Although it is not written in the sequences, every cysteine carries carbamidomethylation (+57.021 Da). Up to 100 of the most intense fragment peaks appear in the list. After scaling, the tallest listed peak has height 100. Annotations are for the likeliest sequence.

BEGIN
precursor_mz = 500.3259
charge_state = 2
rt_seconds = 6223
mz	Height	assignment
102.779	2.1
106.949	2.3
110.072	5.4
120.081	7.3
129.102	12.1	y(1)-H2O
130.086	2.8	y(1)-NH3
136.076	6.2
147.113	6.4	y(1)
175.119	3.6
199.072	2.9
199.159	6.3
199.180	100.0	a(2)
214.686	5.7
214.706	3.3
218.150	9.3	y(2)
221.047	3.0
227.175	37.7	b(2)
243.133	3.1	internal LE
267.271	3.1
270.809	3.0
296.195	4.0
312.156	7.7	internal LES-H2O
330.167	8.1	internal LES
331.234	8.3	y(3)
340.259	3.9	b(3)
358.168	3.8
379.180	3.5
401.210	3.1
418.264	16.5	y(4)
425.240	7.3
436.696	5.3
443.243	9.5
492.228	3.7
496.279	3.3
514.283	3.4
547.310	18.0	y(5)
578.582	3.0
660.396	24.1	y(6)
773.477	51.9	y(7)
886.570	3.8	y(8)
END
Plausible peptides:
#1 LILLESLAK [99%]
PTMs: none | Molecular formula: C47H86N10O13 | Theoretical neutral mass: 998.6376 Da | Precursor mass error: -0.3 ppm | Bonds covered: 8 of 8 | Protein: Selenocysteine-specific elongation factor (selB, A0AAI8MP16) | Protein's organism: Helicobacter cinaedi | Precursor neutral mass: 998.637 Da | Order taken from the database: none

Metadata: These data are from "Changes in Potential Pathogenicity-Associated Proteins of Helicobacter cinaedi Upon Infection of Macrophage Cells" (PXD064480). Organism of origin: Helicobacter cinaedi CCUG 18818 = ATCC BAA-847. Conditions of this sample: strain: ATCC BAA-847. Enzyme used for proteolysis: trypsin. Acquisition was done on Q Exactive HF.